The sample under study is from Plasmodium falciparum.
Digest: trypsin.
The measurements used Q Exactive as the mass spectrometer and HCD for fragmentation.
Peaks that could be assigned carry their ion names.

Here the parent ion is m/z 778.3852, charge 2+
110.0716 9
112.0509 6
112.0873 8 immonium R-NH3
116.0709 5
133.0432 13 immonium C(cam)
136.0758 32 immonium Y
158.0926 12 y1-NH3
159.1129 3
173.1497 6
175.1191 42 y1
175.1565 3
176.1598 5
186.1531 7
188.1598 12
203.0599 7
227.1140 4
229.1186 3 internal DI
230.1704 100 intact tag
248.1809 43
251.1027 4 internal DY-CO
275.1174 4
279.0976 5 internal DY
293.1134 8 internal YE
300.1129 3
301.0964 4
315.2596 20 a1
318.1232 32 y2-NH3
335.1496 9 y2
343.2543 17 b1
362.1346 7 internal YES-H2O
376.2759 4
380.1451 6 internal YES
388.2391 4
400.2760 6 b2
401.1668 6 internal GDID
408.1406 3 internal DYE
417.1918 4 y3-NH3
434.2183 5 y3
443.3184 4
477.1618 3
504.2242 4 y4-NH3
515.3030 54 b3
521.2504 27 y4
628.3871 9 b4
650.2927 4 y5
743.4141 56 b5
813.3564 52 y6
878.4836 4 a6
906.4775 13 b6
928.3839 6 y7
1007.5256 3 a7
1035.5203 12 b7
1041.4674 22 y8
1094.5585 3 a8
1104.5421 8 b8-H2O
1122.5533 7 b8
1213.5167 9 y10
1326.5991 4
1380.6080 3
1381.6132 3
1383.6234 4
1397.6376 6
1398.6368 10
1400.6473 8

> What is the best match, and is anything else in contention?
(+229.16)-LGDIDYESVC(+57.02)R
Match probability: 99%
Not ruled out: none found